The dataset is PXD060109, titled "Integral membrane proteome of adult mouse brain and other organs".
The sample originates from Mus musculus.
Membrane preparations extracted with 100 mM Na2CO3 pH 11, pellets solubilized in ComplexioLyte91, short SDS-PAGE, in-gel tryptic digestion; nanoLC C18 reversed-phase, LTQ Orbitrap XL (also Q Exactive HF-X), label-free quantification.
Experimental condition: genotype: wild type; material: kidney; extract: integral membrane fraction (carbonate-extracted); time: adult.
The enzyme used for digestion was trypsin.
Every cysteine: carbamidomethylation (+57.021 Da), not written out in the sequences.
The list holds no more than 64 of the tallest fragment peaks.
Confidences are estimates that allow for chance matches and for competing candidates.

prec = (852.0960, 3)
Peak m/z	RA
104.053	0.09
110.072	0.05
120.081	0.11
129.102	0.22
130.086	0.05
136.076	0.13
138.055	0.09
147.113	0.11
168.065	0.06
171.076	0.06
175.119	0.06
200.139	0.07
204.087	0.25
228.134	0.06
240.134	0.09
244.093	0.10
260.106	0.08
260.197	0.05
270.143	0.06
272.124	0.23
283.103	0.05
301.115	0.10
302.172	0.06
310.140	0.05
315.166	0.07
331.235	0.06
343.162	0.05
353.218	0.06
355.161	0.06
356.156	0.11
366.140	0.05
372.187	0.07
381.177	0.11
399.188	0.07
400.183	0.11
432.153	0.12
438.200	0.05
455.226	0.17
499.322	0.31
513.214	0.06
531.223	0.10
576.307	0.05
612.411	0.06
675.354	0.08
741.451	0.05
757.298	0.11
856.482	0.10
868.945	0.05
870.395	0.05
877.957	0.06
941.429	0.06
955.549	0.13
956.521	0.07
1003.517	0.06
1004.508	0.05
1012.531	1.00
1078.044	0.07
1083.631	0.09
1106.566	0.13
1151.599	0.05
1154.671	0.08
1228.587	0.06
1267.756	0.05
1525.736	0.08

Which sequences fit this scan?
VGDAGMP[Oxidation]GVEENDLAKVDELPAALK
Confidence in the match: 95%

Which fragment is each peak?
1012.531: y19²⁺, 499.322: y5, 272.124: b3, 129.102: a2, 955.549: y9, 1106.566: y21²⁺, 400.183: b5, 147.113: y1, 531.223: b6, 301.115: internal GDAG, 244.093: internal EN, 856.482: y8, 1083.631: y10, 240.134: internal PAA, 104.053: immonium M, 260.106: internal AGM, 1154.671: y11, 399.188: internal P[Oxidation]GVE, 372.187: a5, 315.166: a4, 200.139: internal AK, 1078.044: y20²⁺, 270.143: internal P[Oxidation]GV, 353.218: internal LPAA, 331.235: y3, 877.957: y16²⁺, 1003.517: y19-H2O²⁺, 513.214: b6-H2O, 612.411: y6, 171.076: internal P[Oxidation]G, 343.162: b4, 1267.756: y12, 260.197: y2, 130.086: y1-NH3, 868.945: y16-H2O²⁺, 741.451: y7

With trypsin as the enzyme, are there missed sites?
1 skipped, after K16.